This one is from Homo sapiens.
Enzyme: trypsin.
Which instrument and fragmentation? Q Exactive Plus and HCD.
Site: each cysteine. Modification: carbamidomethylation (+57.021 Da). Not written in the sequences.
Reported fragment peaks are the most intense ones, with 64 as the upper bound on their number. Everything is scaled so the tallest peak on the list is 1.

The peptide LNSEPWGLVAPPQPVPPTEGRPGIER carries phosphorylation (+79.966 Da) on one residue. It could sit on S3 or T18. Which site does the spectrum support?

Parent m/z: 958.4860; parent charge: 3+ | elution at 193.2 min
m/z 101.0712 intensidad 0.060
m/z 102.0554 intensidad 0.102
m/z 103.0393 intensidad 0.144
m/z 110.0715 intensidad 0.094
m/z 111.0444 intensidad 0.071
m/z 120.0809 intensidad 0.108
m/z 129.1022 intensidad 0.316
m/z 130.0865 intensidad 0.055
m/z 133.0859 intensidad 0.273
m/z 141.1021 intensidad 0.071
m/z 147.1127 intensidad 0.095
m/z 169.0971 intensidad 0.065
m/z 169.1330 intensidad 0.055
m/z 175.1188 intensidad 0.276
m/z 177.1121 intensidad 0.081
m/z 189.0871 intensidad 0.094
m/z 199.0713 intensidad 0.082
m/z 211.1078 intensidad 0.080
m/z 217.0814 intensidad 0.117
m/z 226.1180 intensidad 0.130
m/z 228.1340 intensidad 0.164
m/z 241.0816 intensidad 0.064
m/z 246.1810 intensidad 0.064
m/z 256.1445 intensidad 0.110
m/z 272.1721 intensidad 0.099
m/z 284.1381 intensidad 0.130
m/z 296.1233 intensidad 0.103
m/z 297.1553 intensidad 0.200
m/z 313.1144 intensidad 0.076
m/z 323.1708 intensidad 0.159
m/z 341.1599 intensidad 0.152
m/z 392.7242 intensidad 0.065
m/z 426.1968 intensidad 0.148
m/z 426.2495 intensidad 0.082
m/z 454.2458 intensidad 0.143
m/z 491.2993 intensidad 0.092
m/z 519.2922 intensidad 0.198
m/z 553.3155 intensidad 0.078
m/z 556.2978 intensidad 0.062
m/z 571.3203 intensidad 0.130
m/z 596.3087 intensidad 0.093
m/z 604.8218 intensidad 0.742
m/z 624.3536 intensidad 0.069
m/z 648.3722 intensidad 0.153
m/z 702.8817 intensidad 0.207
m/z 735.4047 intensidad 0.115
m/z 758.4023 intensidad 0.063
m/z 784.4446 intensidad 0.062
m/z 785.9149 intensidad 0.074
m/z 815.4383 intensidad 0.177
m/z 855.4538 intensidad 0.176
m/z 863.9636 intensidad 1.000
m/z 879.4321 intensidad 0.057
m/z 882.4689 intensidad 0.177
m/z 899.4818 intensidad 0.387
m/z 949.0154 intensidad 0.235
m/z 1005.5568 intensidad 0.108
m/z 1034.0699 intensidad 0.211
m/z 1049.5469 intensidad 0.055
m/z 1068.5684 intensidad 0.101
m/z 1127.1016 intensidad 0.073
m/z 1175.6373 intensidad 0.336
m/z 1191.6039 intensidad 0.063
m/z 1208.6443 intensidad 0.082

The modification sits at S3, so the peptide is LNS(ph)EPWGLVAPPQPVPPTEGRPGIER. The signal assigned to y11++ at 604.8218, y16++ at 863.9636 and y17++ at 899.4818 is compatible with S3 and not with T18.

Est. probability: 99%
Marked peaks: 175.1188 = y1, 571.3203 = y5, 784.4446 = y7, 392.7242 = y7++, 556.2978 = y10++, 1208.6443 = y11, 604.8218 = y11++, 702.8817 = y13++, 815.4383 = y15++, 863.9636 = y16++, 899.4818 = y17++, 949.0154 = y18++, 1005.5568 = y19++, 1034.0699 = y20++, 1127.1016 = y21++, 1175.6373 = y22++, 228.1340 = b2, 1191.6039 = y11-NH3, 596.3087 = y11-NH3++, 758.4023 = y14-NH3++, 855.4538 = y16-NH3++, 211.1078 = b2-NH3, 297.1553 = b3-H3PO4, 426.1968 = b4-H3PO4, 879.4321 = b8-H3PO4, 1049.5469 = b10-H3PO4, 141.1021 = internal-AP-CO, 169.0971 = internal-AP, 226.1180 = internal-PQ, 256.1445 = internal-PW-CO, 284.1381 = internal-PW, 323.1708 = internal-PPQ, 341.1599 = internal-PWG, 454.2458 = internal-PWGL, 519.2922 = internal-PPQPV, 553.3155 = internal-PWGLV, 624.3536 = internal-PWGLVA, 101.0712 = imm. Q, 102.0554 = imm. E